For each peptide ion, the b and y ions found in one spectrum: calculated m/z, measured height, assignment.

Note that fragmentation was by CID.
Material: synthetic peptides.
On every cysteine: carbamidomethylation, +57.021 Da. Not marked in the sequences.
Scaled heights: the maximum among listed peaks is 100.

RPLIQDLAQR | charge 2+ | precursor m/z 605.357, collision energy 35
175.119	3	y1
254.161	5	b2
301.666	1	y5(2+)
303.178	1	y2
362.211	1	b6(2+)
367.245	2	b3
374.215	2	y3
418.753	1	b7(2+)
454.272	3	b8(2+)
480.329	3	b4
487.299	100	y4
518.301	1	b9(2+)
527.306	5	y9(2+)
608.388	1	b5
723.415	93	b6
730.384	3	y6
836.499	7	b7
843.468	4	y7
907.536	11	b8
956.552	8	y8
1035.595	14	b9
1053.605	24	y9

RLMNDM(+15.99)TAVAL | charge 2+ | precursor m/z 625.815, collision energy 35
203.139	9	y2
270.192	1	b2
302.207	3	y3
373.245	1	y4
389.173	1	b6(2+)
401.233	1	b3
439.697	1	b7(2+)
474.292	1	y5
475.215	8	b8(2+)
524.749	57	b9(2+)
560.268	100	b10(2+)
630.303	1	b5
736.355	1	y7
777.338	1	b6
850.398	1	y8
878.386	2	b7
949.423	13	b8
981.438	1	y9
1048.491	34	b9
1119.529	3	b10

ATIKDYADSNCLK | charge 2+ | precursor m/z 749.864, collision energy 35
260.197	2	y2
286.176	1	b3
346.684	1	b6(2+)
368.668	1	y6(2+)
382.203	1	b7(2+)
404.187	1	y7(2+)
414.271	4	b4
420.228	5	y3
483.232	2	b9(2+)
529.298	17	b5
534.270	7	y4
540.254	2	b10(2+)
543.232	1	y9(2+)
607.280	43	y10(2+)
620.269	7	b11(2+)
621.302	61	y5
663.822	36	y11(2+)
692.361	12	b6
714.345	10	y12(2+)
736.329	28	y6
763.398	6	b7
807.367	30	y7
878.425	34	b8
965.457	3	b9
970.430	47	y8
1079.500	3	b10
1085.457	100	y9
1213.552	18	y10
1239.531	3	b11
1326.636	3	y11
1352.615	9	b12

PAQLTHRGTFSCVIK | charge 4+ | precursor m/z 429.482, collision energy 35
147.113	19	y1
169.097	6	b2
180.136	2	y3(2+)
260.152	28	y4(2+)
260.197	28	y2
268.821	4	b7(3+)
287.828	2	b8(3+)
297.156	16	b3
303.668	13	y5(2+)
321.510	10	b9(3+)
324.677	2	b6(2+)
356.527	2	y9(3+)
359.265	36	y3
370.533	26	b10(3+)
377.202	4	y6(2+)
399.544	62	b11(3+)
402.213	24	y10(3+)
402.727	24	b7(2+)
410.240	23	b4
435.896	2	y11(3+)
452.887	10	b12(3+)
473.591	6	y12(3+)
481.762	18	b9(2+)
485.910	2	b13(3+)
511.287	9	b5
516.277	13	y13(3+)
519.296	49	y4
523.605	2	b14(3+)
534.287	33	y9(2+)
539.956	87	y14(3+)
555.296	38	b10(2+)
598.812	23	b11(2+)
602.816	100	y10(2+)
606.328	42	y5
648.346	1	b6
653.340	21	y11(2+)
678.828	55	b12(2+)
709.882	18	y12(2+)
728.362	49	b13(2+)
753.396	4	y6
773.912	1	y13(2+)
804.448	1	b7
809.430	1	y14(2+)
854.444	1	y7
911.466	1	y8
962.517	1	b9

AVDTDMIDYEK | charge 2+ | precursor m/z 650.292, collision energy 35
276.155	8	y2
286.140	9	b3
334.169	2	y5(2+)
387.187	9	b4
439.219	13	y3
457.202	5	y7(2+)
502.214	24	b5
507.726	7	y8(2+)
554.246	53	y4
565.240	19	y9(2+)
614.774	19	y10(2+)
633.255	57	b6
667.330	32	y5
746.339	27	b7
798.370	38	y6
861.366	7	b8
913.397	30	y7
1014.445	28	y8
1024.429	28	b9
1129.472	100	y9
1153.472	29	b10

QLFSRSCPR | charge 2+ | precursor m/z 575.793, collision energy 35
175.119	3	y1
242.150	7	b2
260.121	1	y4(2+)
272.172	22	y2
316.679	2	b5(2+)
338.171	9	y5(2+)
360.195	2	b6(2+)
381.687	88	y6(2+)
440.211	6	b7(2+)
455.222	96	y7(2+)
476.250	7	b4
488.737	11	b8(2+)
632.352	15	b5
675.336	6	y5
719.383	9	b6
762.368	93	y6
879.414	19	b7
909.436	13	y7
976.467	18	b8
1022.520	100	y8

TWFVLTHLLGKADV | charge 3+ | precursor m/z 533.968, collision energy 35
233.113	1	y2
245.137	1	y5(2+)
288.134	20	b2
301.679	1	y6(2+)
304.150	1	y3
358.221	1	y7(2+)
426.751	5	y8(2+)
432.245	1	y4
435.203	5	b3
443.235	2	b7(2+)
477.274	6	y9(2+)
489.267	7	y5
499.777	2	b8(2+)
533.816	1	y10(2+)
534.271	1	b4
556.319	2	b9(2+)
583.351	17	y11(2+)
602.351	3	y6
647.355	2	b5
648.877	2	b11(2+)
656.885	100	y12(2+)
684.395	1	b12(2+)
715.435	2	y7
741.909	2	b13(2+)
748.403	1	b6
749.924	3	y13(2+)
852.494	1	y8
885.462	1	b7
953.541	1	y9
998.546	1	b8
1066.625	1	y10
1165.694	1	y11
1168.651	1	b10

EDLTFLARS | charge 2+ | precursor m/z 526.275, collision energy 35
245.077	8	b2
262.151	25	y2
297.174	1	y5(2+)
333.188	67	y3
347.698	4	y6(2+)
358.161	6	b3
404.240	5	y7(2+)
446.272	69	y4
459.209	40	b4
473.753	100	b8(2+)
593.341	59	y5
606.277	9	b5
694.388	26	y6
719.361	7	b6
790.398	6	b7
807.472	8	y7
922.499	1	y8
946.499	4	b8

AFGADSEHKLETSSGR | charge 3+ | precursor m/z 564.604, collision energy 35
175.119	1	y1
219.113	5	b2
232.140	1	y2
254.130	1	y5(2+)
276.134	3	b3
319.172	1	y3
347.171	1	b4
375.193	1	y7(2+)
406.204	2	y4
408.170	1	b8(2+)
439.241	2	y8(2+)
462.198	1	b5
472.217	1	b9(2+)
507.252	9	y5
507.770	9	y9(2+)
528.759	3	b10(2+)
549.230	1	b6
593.280	6	b11(2+)
615.807	7	y11(2+)
636.295	4	y6
643.804	2	b12(2+)
673.321	13	y12(2+)
678.273	1	b7
708.839	6	y13(2+)
737.350	100	y14(2+)
749.379	3	y7
759.347	1	b15(2+)
810.884	4	y15(2+)
815.332	1	b8
877.474	1	y8
943.427	1	b9
1014.533	1	y9
1056.511	1	b10
1185.553	1	b11

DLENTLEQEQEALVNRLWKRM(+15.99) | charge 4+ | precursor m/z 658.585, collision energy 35
229.118	100	b2
250.476	1	y5(3+)
322.154	1	y2
340.524	15	y7(3+)
358.161	46	b3
373.547	1	y8(3+)
375.210	1	y5(2+)
411.241	3	y9(3+)
434.920	3	y10(3+)
450.249	2	y3
453.261	2	y6(2+)
472.204	22	b4
477.934	3	y11(3+)
510.282	11	y7(2+)
520.621	14	y12(3+)
559.816	27	y8(2+)
563.635	16	y13(3+)
573.251	47	b5
606.321	22	y14(3+)
616.358	26	y9(2+)
651.877	10	y10(2+)
686.336	13	b6
716.398	21	y11(2+)
749.413	7	y5
770.729	1	b19(3+)
780.427	40	y12(2+)
801.741	19	y19(3+)
815.378	5	b7
822.763	3	b20(3+)
839.436	1	y20(3+)
844.949	27	y13(2+)
905.514	26	y6
908.978	33	y14(2+)
941.961	2	b16(2+)
943.437	2	b8
973.499	51	y15(2+)
998.503	1	b17(2+)
1019.557	1	y7
1030.041	23	y16(2+)
1072.479	3	b9
1080.565	8	y17(2+)
1137.587	1	y18(2+)
1155.590	1	b19(2+)
1200.538	1	b10
1231.709	1	y9
1329.580	1	b11
1612.770	1	b14

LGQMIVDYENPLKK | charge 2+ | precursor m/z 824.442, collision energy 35
275.208	4	y2
299.171	14	b3
388.292	4	y3
430.212	15	b4
446.250	1	y7(2+)
485.345	20	y4
543.296	15	b5
553.298	3	y9(2+)
599.388	23	y5
609.840	3	y10(2+)
642.364	16	b6
675.360	16	y11(2+)
728.430	16	y6
739.390	16	y12(2+)
751.390	6	b13(2+)
757.391	20	b7
767.900	19	y13(2+)
891.493	50	y7
920.455	7	b8
1006.520	71	y8
1049.497	11	b9
1105.589	100	y9
1163.540	12	b10
1218.673	34	y10
1260.593	6	b11
1349.713	14	y11
1373.677	9	b12
1477.772	1	y12
1501.772	9	b13
1534.793	1	y13

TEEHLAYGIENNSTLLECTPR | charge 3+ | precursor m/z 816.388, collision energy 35
231.098	1	b2
267.129	1	y4(2+)
272.172	13	y2
341.164	1	b6(2+)
360.140	1	b3
373.219	16	y3
388.192	2	y6(2+)
444.734	3	y7(2+)
451.206	2	b8(2+)
495.258	3	y8(2+)
497.199	1	b4
507.748	4	b9(2+)
533.250	45	y4
538.774	2	y9(2+)
572.269	4	b10(2+)
595.795	3	y10(2+)
610.283	4	b5
629.291	8	b11(2+)
652.817	7	y11(2+)
662.293	99	y5
681.320	16	b6
686.312	29	b12(2+)
717.338	16	y12(2+)
729.828	40	b13(2+)
773.880	4	y13(2+)
775.377	98	y6
780.352	100	b14(2+)
802.391	9	y14(2+)
836.894	38	b15(2+)
844.384	14	b7
888.461	44	y7
893.436	65	b16(2+)
901.405	12	b8
919.441	3	y16(2+)
957.958	48	b17(2+)
989.508	32	y8
1014.489	24	b9
1044.513	3	y18(2+)
1076.541	18	y9
1137.023	1	b20(2+)
1143.532	12	b10
1173.555	1	y20(2+)
1190.583	4	y10
1257.575	3	b11
1304.626	2	y11
1371.618	4	b12
1433.669	2	y12
1458.650	3	b13
1546.753	1	y13
1559.697	2	b14
1672.781	1	b15
1785.865	1	b16